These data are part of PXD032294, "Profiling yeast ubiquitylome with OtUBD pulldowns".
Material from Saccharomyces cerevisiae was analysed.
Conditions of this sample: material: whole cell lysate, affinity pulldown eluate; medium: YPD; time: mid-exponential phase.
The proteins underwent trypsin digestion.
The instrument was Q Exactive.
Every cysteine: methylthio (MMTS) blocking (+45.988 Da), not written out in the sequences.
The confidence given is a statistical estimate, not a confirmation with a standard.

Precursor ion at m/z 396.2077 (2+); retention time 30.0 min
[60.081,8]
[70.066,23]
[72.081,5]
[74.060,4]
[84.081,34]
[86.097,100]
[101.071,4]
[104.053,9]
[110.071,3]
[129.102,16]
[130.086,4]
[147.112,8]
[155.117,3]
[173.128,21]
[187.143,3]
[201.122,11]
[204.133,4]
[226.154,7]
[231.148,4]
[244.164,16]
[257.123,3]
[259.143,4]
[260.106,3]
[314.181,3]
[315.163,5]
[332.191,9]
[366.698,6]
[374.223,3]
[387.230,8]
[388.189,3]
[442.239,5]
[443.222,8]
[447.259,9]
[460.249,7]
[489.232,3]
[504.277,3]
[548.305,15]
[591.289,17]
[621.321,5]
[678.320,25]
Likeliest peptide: LSMQQGK
Reliability: very high
Other candidates: n/a
Mods: none; Elemental formula: C32H58N10O11S; Calculated mass: 790.4007 Da; Matched intensity: 69%; Cleavages seen: 6 of 6; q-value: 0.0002; Taxon: Saccharomyces cerevisiae; Residues the ladder does not order: none
Marked peaks: L/I immonium 86.097 | K-NH3 immonium 84.081 | y6 678.320 | a2 173.128 | y5 591.289 | y1-H2O 129.102 | b2 201.122 | M immonium 104.053 | y3 332.191 | y4-NH3 443.222 | y1 147.112 | y4 460.249 | y3-NH3 315.163 | y4-H2O 442.239 | y1-NH3 130.086 | Q immonium 101.071 | y2 204.133 | int. MQ 260.106 | y3-H2O 314.181 | int. QQ 257.123